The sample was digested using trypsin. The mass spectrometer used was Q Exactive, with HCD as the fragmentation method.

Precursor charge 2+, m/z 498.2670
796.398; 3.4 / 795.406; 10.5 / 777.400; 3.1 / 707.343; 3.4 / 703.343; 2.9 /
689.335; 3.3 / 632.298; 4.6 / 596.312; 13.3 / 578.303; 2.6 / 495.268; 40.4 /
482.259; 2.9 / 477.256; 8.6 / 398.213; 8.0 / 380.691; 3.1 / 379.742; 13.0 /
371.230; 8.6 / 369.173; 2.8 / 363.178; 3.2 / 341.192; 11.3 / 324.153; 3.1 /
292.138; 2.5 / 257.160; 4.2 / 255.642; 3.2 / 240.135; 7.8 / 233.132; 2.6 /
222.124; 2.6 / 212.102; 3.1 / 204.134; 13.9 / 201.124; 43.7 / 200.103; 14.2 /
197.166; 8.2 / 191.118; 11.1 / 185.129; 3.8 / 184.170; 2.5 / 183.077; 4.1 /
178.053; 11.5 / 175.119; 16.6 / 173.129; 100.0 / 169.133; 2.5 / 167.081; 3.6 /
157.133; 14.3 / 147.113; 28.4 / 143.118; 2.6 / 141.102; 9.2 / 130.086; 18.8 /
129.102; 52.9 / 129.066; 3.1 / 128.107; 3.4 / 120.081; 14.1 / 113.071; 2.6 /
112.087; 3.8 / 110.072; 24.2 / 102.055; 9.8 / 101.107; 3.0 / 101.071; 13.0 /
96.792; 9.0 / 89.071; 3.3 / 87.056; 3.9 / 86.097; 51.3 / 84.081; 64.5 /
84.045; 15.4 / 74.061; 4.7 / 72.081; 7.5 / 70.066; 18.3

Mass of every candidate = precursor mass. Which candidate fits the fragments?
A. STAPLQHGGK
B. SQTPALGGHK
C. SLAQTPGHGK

C, i.e. SLAQTPGHGK.

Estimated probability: 0.99
Peaks accounted for: immonium P at 70.07 | immonium T at 74.06 | immonium Q-NH3 at 84.05 | immonium K-NH3 at 84.08 | immonium L/I at 86.10 | immonium Q at 101.07 | immonium K at 101.11 | immonium H at 110.07 | y1-H2O+ at 129.10 | y1-NH3+ at 130.09 | y1+ at 147.11 | internal LA-CO at 157.13 | a2+ at 173.13 | internal LA at 185.13 | internal AQ at 200.10 | b2+ at 201.12 | y2+ at 204.13 | internal PGH at 292.14 | y3+ at 341.19 | y4+ at 398.21 | y5+ at 495.27 | y6-H2O+ at 578.30 | y6+ at 596.31 | y7-NH3+ at 707.34 | y8-H2O+ at 777.40 | y8+ at 795.41